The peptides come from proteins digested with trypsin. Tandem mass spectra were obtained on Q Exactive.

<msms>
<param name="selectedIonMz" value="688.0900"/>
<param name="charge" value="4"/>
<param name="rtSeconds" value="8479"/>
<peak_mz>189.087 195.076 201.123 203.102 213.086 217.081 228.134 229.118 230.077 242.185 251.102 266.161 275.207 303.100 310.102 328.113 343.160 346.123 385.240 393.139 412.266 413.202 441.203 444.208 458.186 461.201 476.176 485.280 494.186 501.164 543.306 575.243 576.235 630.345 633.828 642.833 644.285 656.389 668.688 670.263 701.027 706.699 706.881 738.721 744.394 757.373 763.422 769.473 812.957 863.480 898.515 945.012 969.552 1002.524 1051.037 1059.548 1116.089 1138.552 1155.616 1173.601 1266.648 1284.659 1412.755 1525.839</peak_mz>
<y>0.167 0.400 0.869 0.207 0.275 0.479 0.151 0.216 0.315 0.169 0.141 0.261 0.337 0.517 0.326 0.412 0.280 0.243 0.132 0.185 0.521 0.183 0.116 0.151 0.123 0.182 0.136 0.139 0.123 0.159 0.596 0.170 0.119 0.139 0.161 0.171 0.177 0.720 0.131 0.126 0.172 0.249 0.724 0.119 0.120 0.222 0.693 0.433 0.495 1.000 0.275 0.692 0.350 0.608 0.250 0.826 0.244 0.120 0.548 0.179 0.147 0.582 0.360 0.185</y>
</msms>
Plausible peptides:
1) [+42.0106]-METDLNDYTVIKEGEAEILMHKK	99%
PTMs: acetylation on the N-terminus
Chemical formula: C119H193N29O41S2
Calculated mass: 2748.3350 Da
Share of listed intensity explained: 84%
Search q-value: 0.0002
Peaks accounted for: 275.21 -> y2, 412.27 -> y3, 543.31 -> y4, 656.39 -> y5, 769.47 -> y6, 385.24 -> y6++, 898.52 -> y7, 969.55 -> y8, 485.28 -> y8++, 1155.62 -> y10, 1284.66 -> y11, 642.83 -> y11++, 1412.76 -> y12, 706.88 -> y12++, 1525.84 -> y13, 763.42 -> y13++, 812.96 -> y14++, 863.48 -> y15++, 945.01 -> y16++, 630.35 -> y16+++, 1002.52 -> y17++, 668.69 -> y17+++, 1059.55 -> y18++, 706.70 -> y18+++, 1116.09 -> y19++, 744.39 -> y19+++, 1173.60 -> y20++, 303.10 -> b2, 1266.65 -> y11-H2O, 633.83 -> y11-H2O++, 1051.04 -> y18-NH3++, 501.16 -> b4-H2O, 189.09 -> int TD-CO, 201.12 -> int TV, 217.08 -> int TD, 228.13 -> int LN, 229.12 -> int DL, 230.08 -> int ND, 242.19 -> int IK, 266.16 -> int HK, 328.11 -> int ETD-H2O, 343.16 -> int DLN, 346.12 -> int ETD, 393.14 -> int NDY, 444.21 -> int TDLN, 458.19 -> int DLND, 494.19 -> int NDYT